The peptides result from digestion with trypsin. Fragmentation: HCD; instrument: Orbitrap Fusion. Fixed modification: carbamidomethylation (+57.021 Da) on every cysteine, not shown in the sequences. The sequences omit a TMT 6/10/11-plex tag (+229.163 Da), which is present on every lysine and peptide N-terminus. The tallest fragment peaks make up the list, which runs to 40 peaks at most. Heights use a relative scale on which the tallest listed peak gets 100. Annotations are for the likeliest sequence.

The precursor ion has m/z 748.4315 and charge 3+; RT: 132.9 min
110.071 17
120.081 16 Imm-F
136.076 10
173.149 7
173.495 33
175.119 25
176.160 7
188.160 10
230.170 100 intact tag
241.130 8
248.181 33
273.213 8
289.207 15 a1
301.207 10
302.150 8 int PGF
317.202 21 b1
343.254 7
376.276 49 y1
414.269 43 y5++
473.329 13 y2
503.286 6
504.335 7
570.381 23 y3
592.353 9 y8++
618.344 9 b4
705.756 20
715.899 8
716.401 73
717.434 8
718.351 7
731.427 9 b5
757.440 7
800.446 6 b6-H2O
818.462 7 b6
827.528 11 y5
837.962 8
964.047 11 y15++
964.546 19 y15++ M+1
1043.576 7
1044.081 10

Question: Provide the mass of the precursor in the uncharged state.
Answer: Evaluating 3 × (m/z − 1.00728) gives 2242.273 Da.

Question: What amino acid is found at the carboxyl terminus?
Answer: Lysine, K.

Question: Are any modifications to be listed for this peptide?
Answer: Nope.

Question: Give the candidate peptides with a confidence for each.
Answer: SPGFLSIEQLDTRPPK (prob. 99%)

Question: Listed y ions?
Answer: y1, y2, y3, y5, y8 and y15.

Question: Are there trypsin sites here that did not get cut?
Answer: No missed cleavages.